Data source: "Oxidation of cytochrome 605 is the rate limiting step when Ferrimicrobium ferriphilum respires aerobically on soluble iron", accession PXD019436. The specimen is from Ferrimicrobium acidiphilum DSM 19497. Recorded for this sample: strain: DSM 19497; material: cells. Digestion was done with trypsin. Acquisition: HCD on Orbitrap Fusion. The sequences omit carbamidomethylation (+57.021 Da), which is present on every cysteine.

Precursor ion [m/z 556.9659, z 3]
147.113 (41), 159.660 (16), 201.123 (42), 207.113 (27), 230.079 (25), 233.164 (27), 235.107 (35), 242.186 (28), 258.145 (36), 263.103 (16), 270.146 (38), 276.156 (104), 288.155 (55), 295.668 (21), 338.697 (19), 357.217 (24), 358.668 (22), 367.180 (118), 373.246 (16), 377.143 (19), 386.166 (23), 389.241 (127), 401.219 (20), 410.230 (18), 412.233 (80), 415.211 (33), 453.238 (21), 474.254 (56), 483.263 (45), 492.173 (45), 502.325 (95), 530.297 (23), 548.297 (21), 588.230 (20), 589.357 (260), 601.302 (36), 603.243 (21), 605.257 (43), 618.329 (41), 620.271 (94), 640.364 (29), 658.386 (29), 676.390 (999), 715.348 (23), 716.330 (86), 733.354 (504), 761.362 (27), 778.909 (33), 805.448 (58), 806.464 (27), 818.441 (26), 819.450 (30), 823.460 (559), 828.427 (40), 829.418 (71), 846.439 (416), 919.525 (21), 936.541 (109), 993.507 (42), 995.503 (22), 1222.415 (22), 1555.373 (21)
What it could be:
1. IKDNFDLFSSLIEK: almost certain
PTMs: none
Explained intensity: 85%
Source protein: DUF262 domain-containing protein (FEAC_28740, A0A0D8FQI6)
Protein positions: 156-169
Species: Ferrimicrobium acidiphilum
Order taken from the database: I1-K2, N4-F5
Labelled peaks:
147.11  y1
201.12  int. SL
207.11  int. FS-28
230.08  int. DN
235.11  int. FS
242.19  b2
258.15  y2-18
263.10  int. FD
270.15  int. SSL-18
276.16  y2
288.16  int. SSL
338.70  y6(2+)
357.22  b3
358.67  b6-17(2+)
367.18  b6(2+)
389.24  y3
412.23  y7(2+)
415.21  b7-17(2+)
492.17  int. DNFD
502.33  y4
589.36  y5
601.30  b5-17
618.33  b5
676.39  y6
715.35  b6-18
716.33  b6-17
733.35  b6
805.45  y7-18
818.44  a7
823.46  y7
828.43  b7-18
829.42  b7-17
846.44  b7
919.53  y8-17
936.54  y8
993.51  b8